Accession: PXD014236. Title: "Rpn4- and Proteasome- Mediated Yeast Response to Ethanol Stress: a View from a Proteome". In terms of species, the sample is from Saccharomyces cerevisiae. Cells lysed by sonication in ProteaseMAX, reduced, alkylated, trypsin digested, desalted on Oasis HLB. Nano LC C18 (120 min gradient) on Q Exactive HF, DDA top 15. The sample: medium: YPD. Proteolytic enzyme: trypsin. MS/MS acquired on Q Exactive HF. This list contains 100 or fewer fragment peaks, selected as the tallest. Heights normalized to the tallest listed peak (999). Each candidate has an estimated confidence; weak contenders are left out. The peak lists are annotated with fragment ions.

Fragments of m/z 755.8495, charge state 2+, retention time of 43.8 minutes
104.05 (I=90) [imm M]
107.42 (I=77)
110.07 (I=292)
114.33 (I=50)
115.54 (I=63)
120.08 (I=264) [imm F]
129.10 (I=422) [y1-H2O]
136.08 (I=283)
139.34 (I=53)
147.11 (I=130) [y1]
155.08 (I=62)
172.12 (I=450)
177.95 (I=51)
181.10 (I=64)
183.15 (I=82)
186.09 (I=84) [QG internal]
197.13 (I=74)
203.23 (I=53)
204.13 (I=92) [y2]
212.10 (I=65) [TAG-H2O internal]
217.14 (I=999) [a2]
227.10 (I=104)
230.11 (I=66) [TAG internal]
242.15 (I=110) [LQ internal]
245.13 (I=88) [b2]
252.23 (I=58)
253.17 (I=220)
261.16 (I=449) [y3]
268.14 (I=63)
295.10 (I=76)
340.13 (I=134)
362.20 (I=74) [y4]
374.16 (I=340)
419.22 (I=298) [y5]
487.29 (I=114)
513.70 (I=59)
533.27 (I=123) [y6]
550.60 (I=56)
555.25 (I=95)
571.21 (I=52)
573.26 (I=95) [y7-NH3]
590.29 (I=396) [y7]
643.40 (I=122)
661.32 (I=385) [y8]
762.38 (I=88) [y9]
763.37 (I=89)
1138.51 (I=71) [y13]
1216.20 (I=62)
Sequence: MLQGGDFTAGNGTGGK
Estimated confidence: secure
Monoisotopic mass: 1509.6882 Da
Mass error: -2.5 ppm
Species: Saccharomyces cerevisiae
Measured neutral mass: 1509.684 Da
Order taken from the database: M1-L2, G4-F7